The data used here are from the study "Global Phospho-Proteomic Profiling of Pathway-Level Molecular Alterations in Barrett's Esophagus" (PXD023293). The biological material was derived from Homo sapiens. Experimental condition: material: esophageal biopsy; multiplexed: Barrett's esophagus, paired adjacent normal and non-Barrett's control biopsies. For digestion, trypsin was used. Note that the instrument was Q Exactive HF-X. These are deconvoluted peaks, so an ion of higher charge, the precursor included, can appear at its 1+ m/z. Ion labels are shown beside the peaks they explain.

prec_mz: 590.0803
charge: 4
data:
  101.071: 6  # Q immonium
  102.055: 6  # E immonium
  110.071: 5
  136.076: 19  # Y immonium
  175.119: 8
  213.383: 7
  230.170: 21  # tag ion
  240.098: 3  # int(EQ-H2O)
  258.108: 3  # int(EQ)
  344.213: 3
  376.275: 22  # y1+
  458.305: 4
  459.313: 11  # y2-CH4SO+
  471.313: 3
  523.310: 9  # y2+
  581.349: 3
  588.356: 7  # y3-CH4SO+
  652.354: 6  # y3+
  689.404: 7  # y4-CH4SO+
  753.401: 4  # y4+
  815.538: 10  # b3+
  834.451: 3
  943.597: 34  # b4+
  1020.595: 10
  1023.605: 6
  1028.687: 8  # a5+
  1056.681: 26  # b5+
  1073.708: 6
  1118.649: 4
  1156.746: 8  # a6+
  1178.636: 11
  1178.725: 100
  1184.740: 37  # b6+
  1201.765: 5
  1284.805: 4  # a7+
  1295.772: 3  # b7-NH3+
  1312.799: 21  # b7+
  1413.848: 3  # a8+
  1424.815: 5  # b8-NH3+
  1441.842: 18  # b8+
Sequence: (+229.16)-K(+229.16)VEQLQQEYTEM(+15.99)K(+229.16), probability 99%
PTMs: a TMT 6/10/11-plex tag on the N-terminus, a TMT 6/10/11-plex tag on K1, oxidation on M12 and a TMT 6/10/11-plex tag on K13
Molecular formula: C95[13C]12H176N21[15N]3O32S
Error: +0.2 ppm
Matched intensity: 63%
Bonds covered: 10 of 12
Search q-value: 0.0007
From protein: E3 ubiquitin/ISG15 ligase TRIM25 (TRIM25, Q14258)
Location: 237-249
Observed mass: 2356.292 Da
Residues the ladder does not order: K1-E3